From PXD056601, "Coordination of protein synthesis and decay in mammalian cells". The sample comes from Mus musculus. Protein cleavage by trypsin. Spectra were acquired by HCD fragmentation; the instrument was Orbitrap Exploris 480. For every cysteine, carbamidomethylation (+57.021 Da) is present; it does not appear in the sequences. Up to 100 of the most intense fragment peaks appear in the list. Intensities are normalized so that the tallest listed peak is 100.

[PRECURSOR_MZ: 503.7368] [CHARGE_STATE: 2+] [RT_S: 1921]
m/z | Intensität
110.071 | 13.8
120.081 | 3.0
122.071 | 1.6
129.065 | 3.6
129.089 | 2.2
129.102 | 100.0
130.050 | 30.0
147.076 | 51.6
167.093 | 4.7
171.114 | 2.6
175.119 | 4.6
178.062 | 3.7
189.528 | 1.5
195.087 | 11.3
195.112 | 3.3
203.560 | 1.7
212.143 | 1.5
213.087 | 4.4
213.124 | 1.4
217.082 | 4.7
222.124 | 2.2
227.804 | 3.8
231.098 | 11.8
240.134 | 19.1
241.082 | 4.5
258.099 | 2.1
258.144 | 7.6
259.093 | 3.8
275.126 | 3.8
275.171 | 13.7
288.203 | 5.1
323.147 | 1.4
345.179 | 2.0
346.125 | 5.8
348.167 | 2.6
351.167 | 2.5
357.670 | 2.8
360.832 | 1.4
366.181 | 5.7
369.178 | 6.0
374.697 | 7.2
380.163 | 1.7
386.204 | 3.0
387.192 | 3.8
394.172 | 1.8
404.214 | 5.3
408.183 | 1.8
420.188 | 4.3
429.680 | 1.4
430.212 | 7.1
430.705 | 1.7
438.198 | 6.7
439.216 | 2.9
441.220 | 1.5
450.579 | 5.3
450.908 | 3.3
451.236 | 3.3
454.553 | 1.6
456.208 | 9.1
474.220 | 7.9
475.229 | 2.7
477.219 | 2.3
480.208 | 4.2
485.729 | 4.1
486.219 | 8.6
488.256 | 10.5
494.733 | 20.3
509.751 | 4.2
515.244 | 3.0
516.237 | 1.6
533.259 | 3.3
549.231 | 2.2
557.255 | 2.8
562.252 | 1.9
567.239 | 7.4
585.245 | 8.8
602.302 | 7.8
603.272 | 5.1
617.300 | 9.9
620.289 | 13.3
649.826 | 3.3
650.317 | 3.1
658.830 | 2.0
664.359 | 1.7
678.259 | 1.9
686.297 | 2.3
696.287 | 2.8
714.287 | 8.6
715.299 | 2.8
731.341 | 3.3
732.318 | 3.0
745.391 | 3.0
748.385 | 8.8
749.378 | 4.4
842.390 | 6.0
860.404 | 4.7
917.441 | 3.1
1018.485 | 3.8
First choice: EKEEESQK (90%)
Chemical formula: C40H67N11O19; Calculated monoisotopic mass: 1005.4615 Da; Matched intensity: 37%; Backbone bonds with an ion: 5 of 7; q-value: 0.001; Taxon: Mus musculus; Precursor neutral mass: 1005.459 Da; Residues the ladder does not order: E5-S6, Q7-K8
Assignments: 129.102 is y1-H2O, 494.733 is prec-H2O++, 240.134 is b2-H2O, 275.171 is y2, 620.289 is y5, 714.287 is b6-H2O, 474.220 is y4-NH3, 258.144 is b2, 430.212 is y7-H2O++, 369.178 is b3-H2O, 346.125 is internal EES, 603.272 is y5-NH3, 860.404 is y7-NH3, 387.192 is b3, 732.318 is b6, 439.216 is y7++, 345.179 is y3-NH3, 430.705 is y7-NH3++, 516.237 is b4